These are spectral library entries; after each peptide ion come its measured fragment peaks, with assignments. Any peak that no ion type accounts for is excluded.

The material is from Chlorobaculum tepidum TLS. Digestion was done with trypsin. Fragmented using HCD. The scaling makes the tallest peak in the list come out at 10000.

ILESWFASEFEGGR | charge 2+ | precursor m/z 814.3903
1514.677(818) [y13+];
1401.606(4343) [y12+];
1383.588(1011) [y12-H2O+];
1272.564(4507) [y11+];
1185.531(4683) [y10+];
999.452(10000) [y9+];
852.383(7046) [y8+];
781.348(3555) [y7+];
565.273(2196) [y5+];
289.162(2783) [y3+];
274.118(1120) [SW internal];
243.134(836) [LE internal];
227.175(2996) [b2+];
199.180(5068) [a2+]
Confidence: 0.99